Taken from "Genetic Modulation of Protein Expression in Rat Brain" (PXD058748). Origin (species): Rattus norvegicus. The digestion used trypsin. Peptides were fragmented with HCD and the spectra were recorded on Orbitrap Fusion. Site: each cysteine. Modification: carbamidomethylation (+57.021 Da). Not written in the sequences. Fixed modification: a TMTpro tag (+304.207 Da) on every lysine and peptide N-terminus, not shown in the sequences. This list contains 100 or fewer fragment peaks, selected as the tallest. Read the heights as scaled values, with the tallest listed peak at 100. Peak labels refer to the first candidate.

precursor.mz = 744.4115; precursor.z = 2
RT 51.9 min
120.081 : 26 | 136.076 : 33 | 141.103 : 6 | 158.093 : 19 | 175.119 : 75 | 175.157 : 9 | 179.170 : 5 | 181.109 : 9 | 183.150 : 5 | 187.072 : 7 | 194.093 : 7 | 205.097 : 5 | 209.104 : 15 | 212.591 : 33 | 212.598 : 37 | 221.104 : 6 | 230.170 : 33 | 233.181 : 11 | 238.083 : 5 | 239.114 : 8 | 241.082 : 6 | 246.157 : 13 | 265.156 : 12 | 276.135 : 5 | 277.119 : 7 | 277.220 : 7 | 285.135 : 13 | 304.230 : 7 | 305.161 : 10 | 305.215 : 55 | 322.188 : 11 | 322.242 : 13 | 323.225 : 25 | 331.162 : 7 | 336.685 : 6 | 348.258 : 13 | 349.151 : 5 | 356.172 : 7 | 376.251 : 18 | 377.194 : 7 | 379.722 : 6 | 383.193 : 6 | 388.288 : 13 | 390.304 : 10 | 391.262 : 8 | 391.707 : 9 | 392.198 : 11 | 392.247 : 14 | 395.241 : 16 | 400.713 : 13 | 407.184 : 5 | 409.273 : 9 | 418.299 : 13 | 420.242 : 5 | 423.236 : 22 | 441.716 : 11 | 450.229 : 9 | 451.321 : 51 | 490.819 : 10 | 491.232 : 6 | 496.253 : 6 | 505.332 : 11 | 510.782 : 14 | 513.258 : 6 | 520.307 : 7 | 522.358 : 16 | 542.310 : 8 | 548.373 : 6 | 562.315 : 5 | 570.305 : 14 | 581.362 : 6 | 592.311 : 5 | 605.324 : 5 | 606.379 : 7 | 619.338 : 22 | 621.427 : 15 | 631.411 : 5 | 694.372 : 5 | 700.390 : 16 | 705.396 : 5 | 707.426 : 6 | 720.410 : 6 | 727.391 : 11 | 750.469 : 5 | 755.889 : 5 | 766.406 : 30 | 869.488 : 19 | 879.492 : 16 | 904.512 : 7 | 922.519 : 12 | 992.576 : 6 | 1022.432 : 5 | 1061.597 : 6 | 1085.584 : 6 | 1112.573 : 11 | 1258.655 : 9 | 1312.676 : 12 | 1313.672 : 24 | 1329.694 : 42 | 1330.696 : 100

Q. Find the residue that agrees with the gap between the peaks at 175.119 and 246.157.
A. The gap is 71.038, which matches alanine (A), residue mass 71.037.

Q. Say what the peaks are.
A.
175.119	y1 +R
246.157	y2 +A
496.253	y4 +SY
869.488	y7 +FLL
1112.573	y10 +GGE
376.251	b1 +A
619.338	b4 +GGE
766.406	b5 +F
879.492	b6 +L
992.576	b7 +L
158.093	y1-NH3
592.311	y5-NH3
705.396	y6-NH3
1061.597	b8-H2O
348.258	a1
120.081	F immonium
136.076	Y immonium
305.215	intact tag

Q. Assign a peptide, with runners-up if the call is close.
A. AGGEFLLSYAR - 99%

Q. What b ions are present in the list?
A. b1, b4, b5, b6 and b7.

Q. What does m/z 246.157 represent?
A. m/z 246.157 = y2; the last 2 residues (AR), charge 1+.

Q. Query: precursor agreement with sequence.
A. The calculated value is m/z 744.4125, and the resulting error is -1.4 ppm.

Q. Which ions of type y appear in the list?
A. y1, y2, y4, y7 and y10.